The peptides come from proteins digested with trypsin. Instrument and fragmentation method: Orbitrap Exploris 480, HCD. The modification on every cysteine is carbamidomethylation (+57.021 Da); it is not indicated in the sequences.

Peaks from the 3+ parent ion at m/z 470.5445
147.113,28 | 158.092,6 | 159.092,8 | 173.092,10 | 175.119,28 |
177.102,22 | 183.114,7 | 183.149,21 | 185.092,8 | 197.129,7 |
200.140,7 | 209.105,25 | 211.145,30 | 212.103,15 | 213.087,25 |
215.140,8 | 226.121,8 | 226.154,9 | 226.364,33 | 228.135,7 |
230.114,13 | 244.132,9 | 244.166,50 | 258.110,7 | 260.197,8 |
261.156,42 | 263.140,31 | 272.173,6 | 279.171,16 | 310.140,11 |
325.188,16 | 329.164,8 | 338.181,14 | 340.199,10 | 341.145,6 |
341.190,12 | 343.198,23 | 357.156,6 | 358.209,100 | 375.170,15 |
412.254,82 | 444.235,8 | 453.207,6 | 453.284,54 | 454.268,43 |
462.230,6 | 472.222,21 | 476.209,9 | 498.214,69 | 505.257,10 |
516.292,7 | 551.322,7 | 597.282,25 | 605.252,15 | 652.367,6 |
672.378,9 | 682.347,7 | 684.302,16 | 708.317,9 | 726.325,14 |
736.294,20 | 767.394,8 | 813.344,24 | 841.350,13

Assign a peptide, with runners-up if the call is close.
KMDPPDEVCYR 99%

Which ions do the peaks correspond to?
| m/z | ion |
|---|---|
| 158.092 | y1-17 |
| 175.119 | y1 |
| 310.140 | int. DPP |
| 338.181 | y2 |
| 357.156 | b3-18 |
| 375.170 | b3 |
| 472.222 | b4 |
| 498.214 | y3 |
| 597.282 | y4 |
| 684.302 | b6 |
| 708.317 | y5-18 |
| 726.325 | y5 |
| 813.344 | b7 |
| 841.350 | y6 |

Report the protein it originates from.
C-myc promoter-binding protein (DENND4A, Q7Z401), residues 804 to 814.

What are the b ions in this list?
b3, b4, b6 and b7.

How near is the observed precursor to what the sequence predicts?
Calculated m/z: 470.5445; error: +0.1 ppm.

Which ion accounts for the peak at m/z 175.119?
Ion y1 is the peak at m/z 175.119: the last residue (R), charge 1+.